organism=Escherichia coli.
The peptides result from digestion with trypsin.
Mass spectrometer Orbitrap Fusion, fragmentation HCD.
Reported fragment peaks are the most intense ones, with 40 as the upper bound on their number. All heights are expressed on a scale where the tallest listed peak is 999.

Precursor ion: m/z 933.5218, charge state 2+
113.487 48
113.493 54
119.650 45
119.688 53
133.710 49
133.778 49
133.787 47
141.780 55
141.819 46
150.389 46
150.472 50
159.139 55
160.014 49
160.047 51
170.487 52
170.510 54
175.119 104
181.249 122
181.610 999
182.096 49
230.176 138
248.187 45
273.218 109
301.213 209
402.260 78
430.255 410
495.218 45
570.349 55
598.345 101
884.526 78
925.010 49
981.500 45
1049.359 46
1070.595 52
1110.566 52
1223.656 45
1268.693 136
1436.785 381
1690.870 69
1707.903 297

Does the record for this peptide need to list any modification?
Yes. Mods: a TMT 6/10/11-plex tag on the N-terminus.

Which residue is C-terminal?
Residue: arginine (R).

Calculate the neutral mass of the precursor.
Multiplying (m/z − 1.00728) by 2 gives a neutral mass of 1865.029 Da.

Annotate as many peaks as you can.
| m/z | ion |
|---|---|
| 430.255 | b2 |
| 1436.785 | y13 |
| 301.213 | b1 |
| 1268.693 | y11 |
| 175.119 | y1 |
| 598.345 | b4 |
| 402.260 | a2 |
| 884.526 | y7 |
| 570.349 | a4 |
| 1110.566 | b9 |
| 1070.595 | y9 |
| 925.010 | precursor-NH3²⁺ |
| 1223.656 | b10 |

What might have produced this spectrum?
[TMT6plex]-AEPAPTGEQLQNILR
How sure: almost certain, 99%